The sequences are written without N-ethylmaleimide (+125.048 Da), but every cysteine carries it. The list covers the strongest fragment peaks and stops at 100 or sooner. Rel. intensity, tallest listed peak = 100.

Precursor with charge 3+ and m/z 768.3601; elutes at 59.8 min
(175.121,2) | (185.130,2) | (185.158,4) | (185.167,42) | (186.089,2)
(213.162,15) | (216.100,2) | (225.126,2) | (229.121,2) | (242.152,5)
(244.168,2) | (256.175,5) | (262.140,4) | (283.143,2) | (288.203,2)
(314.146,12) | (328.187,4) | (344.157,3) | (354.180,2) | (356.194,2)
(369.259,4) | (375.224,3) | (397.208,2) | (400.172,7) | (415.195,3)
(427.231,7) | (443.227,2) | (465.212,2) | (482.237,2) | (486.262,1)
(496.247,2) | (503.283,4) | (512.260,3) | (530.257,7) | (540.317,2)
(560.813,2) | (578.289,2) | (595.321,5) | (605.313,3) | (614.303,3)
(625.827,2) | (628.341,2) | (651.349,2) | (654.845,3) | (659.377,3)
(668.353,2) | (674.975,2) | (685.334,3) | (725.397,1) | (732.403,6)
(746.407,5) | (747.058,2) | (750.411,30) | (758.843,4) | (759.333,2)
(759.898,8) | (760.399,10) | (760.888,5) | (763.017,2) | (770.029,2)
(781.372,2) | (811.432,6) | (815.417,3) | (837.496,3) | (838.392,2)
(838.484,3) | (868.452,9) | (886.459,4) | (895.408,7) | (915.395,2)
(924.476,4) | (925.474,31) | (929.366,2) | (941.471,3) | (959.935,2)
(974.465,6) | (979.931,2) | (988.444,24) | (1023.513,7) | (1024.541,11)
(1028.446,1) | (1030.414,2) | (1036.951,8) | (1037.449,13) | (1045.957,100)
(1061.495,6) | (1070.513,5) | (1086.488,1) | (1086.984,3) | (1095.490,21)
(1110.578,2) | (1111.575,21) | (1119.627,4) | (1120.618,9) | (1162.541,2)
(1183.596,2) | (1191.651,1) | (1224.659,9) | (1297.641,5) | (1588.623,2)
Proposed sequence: IVDGENNRENTSCSGVQLDK
Assignment confidence: 99%
Modifications: only the fixed ones
Mass error: +3.9 ppm
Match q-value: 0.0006
Observed mass: 2302.058 Da
Order not shown by the fragments: R8-N10, G15-V16, D19-K20
Matched peaks:
185.167,a2
213.162,b2
216.100,internal-NT
229.121,internal-LD
242.152,internal-QL
262.140,y2
328.187,b3
375.224,y3
486.262,y4-NH3
496.247,b5-H2O
503.283,y4
659.377,y6
746.407,y7
781.372,y13 2+
838.392,y14 2+
895.408,y15 2+
959.935,y16 2+
974.465,y8
979.931,y17-NH3 2+
988.444,y17 2+
1036.951,y18-H2O 2+
1037.449,y18-NH3 2+
1045.957,y18 2+
1061.495,y9
1086.488,y19-H2O 2+
1086.984,y19-NH3 2+
1095.490,y19 2+
1162.541,y10

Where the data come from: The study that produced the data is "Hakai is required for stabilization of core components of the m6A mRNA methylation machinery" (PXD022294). Sample from Drosophila melanogaster. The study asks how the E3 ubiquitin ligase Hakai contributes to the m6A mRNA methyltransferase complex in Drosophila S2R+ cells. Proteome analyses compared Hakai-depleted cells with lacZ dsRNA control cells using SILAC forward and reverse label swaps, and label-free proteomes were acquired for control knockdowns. Sample conditions: strain: S2R+; material: cells; silac mix: Hakai knockdown (heavy) vs lacZ control knockdown (light), forward. Enzyme used for proteolysis: trypsin. Recorded with HCD fragmentation (instrument: Q Exactive Plus).